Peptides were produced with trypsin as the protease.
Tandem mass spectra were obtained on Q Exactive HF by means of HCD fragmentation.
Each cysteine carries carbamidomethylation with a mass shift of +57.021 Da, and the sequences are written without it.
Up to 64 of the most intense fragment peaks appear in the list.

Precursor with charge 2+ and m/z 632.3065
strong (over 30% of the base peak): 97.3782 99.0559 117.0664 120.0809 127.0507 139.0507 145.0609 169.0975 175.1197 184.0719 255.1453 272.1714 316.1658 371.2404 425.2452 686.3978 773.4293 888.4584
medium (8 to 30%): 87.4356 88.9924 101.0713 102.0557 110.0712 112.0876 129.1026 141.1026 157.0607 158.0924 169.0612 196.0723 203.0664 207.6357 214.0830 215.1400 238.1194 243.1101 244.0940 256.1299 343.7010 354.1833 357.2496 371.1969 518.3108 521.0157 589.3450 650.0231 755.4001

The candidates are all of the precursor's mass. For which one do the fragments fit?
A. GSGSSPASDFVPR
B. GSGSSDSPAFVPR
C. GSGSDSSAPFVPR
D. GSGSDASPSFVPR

B fits best. b and y ions with a match: 6 for A, 10 for B, 8 for C and 5 for D.

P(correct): 99%
Peaks accounted for: 175.1197 y1; 272.1714 y2; 371.2404 y3; 518.3108 y4; 589.3450 y5; 686.3978 y6; 343.7010 y6 2+; 773.4293 y7; 888.4584 y8; 145.0609 b2; 158.0924 y1-NH3; 255.1453 y2-NH3; 127.0507 b2-H2O; 184.0719 b3-H2O; 117.0664 a2; 141.1026 int(PA-CO); 169.0975 int(PA); 203.0664 int(SD); 238.1194 int(SPA-H2O); 256.1299 int(SPA); 316.1658 int(PAF); 112.0876 immonium R-NH3; 120.0809 immonium F